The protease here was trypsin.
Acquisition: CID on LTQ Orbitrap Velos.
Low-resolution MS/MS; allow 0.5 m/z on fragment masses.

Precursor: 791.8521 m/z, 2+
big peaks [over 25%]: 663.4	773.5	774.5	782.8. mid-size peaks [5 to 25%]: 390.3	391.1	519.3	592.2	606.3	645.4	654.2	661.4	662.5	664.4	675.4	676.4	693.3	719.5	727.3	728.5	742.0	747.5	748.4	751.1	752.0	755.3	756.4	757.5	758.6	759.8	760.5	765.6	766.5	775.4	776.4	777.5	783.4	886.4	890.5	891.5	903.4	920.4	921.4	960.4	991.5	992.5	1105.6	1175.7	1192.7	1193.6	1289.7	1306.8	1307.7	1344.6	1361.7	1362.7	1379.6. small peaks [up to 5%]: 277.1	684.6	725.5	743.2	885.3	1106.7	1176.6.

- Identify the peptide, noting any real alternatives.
  M[Oxidation]ENSNTNLGSESVGK [near certain, 99%]

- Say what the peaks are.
  663.4 = y7, 782.8 = precursor-H2O++, 776.4 = y8, 991.5 = y10, 890.5 = y9, 1192.7 = y12, 1306.8 = y13, 1193.6 = y12 isotope, 920.4 = b8, 903.4 = b8-NH3, 664.4 = y7 isotope, 1105.6 = y11, 1361.7 = b13-H2O, 1379.6 = b13, 390.3 = y4, 606.3 = y6, 1362.7 = b13-H2O isotope, 519.3 = y5, 777.5 = y8 isotope, 676.4 = b6-NH3, 891.5 = y9 isotope, 693.3 = b6, 992.5 = y10 isotope, 1307.7 = y13 isotope, 675.4 = b6-H2O, 391.1 = b3, 921.4 = b8 isotope, 592.2 = b5, 645.4 = y7-H2O, 960.4 = b9-NH3, 1289.7 = y13-NH3, 1106.7 = y11 isotope, 277.1 = b2